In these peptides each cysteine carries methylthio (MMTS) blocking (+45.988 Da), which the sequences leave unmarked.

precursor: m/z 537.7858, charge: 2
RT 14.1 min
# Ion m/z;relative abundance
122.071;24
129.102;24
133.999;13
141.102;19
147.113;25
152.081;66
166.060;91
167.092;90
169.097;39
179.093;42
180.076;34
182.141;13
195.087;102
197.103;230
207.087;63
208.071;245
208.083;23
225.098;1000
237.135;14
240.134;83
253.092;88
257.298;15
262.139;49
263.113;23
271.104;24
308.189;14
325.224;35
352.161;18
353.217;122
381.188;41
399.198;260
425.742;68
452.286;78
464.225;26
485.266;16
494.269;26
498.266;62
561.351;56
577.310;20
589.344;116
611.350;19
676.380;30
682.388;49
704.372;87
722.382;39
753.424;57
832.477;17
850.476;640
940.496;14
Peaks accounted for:
y1 +K: 147.113
y2 +D: 262.139
y3 +H: 399.198
y4 +V: 498.266
y5 +L: 611.350
y6 +A: 682.388
y7 +A: 753.424
y8 +P: 850.476
y8^2: 425.742
y9^2 +H: 494.269
b2 +SH: 225.098
b5 +PAA: 464.225
b6 +L: 577.310
b7 +V: 676.380
y1-H2O: 129.102
y3-H2O: 381.188
y9-H2O^2: 485.266
b2-H2O: 207.087
a2: 197.103
int. PA-CO: 141.102
int. PA: 169.097
int. VH: 237.135
int. PAA: 240.134
int. HD: 253.092
int. VHD: 352.161
int. PAAL: 353.217
int. PAALV: 452.286
int. PAALVH: 589.344
Potential peptides:
- SHPAALVHDK: very strong, 99%
Mass error: -4.4 ppm
Matched intensity: 75%
Backbone bonds with an ion: 9 of 9
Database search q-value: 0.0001
From protein: ABC transporter domain-containing protein (AXG93_2121s1060, A0A176WCN8)
Species: Marchantia polymorpha

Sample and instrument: Origin (species): Marchantia polymorpha. Cleavage enzyme: trypsin. Fragmentation by HCD; spectra measured on Orbitrap Exploris 480.